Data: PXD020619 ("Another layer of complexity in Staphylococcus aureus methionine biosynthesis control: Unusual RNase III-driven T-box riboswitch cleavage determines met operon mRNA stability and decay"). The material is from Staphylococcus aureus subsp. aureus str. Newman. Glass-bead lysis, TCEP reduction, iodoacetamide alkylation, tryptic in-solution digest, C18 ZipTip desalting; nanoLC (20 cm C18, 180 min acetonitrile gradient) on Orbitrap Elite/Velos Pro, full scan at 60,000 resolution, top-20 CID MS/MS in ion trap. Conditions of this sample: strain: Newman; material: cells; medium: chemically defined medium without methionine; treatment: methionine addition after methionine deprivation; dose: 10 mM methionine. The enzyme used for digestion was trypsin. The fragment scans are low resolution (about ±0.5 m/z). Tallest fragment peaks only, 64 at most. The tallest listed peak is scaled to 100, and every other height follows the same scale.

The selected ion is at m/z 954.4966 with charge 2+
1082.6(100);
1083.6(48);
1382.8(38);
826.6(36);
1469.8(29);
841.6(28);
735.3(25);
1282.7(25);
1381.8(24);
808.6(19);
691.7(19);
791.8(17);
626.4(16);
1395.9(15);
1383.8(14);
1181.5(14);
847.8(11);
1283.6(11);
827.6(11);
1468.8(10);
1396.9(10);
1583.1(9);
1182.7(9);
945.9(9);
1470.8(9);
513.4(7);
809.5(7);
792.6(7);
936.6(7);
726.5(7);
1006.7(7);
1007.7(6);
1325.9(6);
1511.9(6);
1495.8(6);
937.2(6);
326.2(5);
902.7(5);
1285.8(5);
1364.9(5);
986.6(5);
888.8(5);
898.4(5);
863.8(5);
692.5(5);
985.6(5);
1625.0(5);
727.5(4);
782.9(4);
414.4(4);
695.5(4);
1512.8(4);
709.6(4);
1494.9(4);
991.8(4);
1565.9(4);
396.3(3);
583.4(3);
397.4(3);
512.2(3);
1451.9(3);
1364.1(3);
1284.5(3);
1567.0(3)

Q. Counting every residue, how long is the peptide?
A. 17 residues.

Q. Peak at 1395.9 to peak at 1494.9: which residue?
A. They sit 99.0 apart, and that matches valine (V) (residue mass 99.1).

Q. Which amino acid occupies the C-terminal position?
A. The residue is arginine (R).

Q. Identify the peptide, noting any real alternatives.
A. VDKAVITVPAYFNDAER (99%)

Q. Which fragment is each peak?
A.
m/z 985.6: y8
m/z 1082.6: y9
m/z 1181.5: y10
m/z 1282.7: y11
m/z 1395.9: y12
m/z 1494.9: y13
m/z 1565.9: y14
m/z 847.8: y15++
m/z 414.4: b4
m/z 513.4: b5
m/z 626.4: b6
m/z 727.5: b7
m/z 826.6: b8
m/z 326.2: b3-NH3
m/z 396.3: b4-H2O
m/z 709.6: b7-H2O
m/z 808.6: b8-H2O
m/z 945.9: prec-H2O++
m/z 827.6: b8 isotope
m/z 1083.6: y9 isotope
m/z 1182.7: y10 isotope
m/z 1283.6: y11 isotope
m/z 1396.9: y12 isotope
m/z 1567.0: y14 isotope

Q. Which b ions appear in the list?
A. b4, b5, b6, b7 and b8.